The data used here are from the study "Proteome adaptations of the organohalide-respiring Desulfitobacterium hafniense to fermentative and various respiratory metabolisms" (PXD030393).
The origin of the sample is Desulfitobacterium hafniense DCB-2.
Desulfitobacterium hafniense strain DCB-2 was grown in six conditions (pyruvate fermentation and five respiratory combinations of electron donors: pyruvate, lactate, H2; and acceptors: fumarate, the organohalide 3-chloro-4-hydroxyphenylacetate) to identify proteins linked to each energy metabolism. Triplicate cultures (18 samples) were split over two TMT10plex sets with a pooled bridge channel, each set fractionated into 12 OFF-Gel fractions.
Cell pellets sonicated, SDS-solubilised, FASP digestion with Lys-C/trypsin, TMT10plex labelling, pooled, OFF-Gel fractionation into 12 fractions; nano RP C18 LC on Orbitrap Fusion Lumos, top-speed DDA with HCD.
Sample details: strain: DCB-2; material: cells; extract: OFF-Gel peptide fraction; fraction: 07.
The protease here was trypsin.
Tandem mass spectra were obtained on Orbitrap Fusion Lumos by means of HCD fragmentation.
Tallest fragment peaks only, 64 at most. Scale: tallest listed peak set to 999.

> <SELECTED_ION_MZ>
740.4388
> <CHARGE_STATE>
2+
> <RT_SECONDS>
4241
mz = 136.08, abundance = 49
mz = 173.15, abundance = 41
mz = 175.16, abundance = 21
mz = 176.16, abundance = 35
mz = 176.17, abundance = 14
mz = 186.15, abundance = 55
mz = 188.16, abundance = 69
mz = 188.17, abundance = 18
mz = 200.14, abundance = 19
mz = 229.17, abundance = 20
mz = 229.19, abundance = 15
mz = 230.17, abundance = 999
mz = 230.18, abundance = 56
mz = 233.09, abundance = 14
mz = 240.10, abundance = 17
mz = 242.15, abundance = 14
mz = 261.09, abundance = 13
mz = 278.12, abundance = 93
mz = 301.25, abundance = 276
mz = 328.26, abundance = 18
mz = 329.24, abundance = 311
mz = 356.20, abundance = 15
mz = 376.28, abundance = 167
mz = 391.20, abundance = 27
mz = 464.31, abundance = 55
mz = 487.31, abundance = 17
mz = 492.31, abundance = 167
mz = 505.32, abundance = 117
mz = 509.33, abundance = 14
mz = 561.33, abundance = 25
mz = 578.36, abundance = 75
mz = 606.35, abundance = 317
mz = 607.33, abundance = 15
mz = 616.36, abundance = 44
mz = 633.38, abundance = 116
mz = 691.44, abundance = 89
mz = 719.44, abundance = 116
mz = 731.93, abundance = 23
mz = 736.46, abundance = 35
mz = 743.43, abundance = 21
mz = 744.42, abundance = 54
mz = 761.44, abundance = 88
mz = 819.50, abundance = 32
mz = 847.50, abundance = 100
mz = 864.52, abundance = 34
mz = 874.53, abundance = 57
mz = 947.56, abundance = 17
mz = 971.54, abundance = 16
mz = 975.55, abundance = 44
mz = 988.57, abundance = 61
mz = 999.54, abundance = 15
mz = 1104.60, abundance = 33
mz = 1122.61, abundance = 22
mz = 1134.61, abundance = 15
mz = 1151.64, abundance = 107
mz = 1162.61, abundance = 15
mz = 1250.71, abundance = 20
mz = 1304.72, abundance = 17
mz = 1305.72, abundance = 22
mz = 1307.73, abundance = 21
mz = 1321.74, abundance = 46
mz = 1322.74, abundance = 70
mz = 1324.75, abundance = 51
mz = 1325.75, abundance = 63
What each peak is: {"y1 +K[TMT6plex]": 376.28, "y2 +E": 505.32, "y3 +Q": 633.38, "y4 +Q": 761.44, "y5 +L": 874.53, "y6 +N": 988.57, "y7 +Y": 1151.64, "b1 +[TMT6plex]-V": 329.24, "b2 +Y": 492.31, "b3 +N": 606.35, "b4 +L": 719.44, "b5 +Q": 847.50, "b6 +Q": 975.55, "b7 +E": 1104.60, "y2-H2O": 487.31, "y3-NH3": 616.36, "y4-H2O": 743.43, "y4-NH3": 744.42, "y6-NH3": 971.54, "y7-NH3": 1134.61, "a1": 301.25, "a2": 464.31, "a3": 578.36, "a4": 691.44, "a5": 819.50, "a6": 947.56, "precursor-NH3^2": 731.93, "int LQ": 242.15, "int YN": 278.12, "int NLQ": 356.20, "int YNL": 391.20, "imm Y": 136.08, "intact tag": 230.17}
Peptide: [TMT6plex]-VYNLQQEK[TMT6plex] (confidence 99%)
PTMs: a TMT 6/10/11-plex tag on the N-terminus and a TMT 6/10/11-plex tag on K8
Elemental formula: C61[13C]8H112N14[15N]2O19
Explained intensity: 80%
Backbone bonds with an ion: 7 of 7
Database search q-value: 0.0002
From protein: Uncharacterized protein (Dhaf_2778, B8FX83)
Residues: 82-89
Species: Desulfitobacterium hafniense
Order not shown by the fragments: none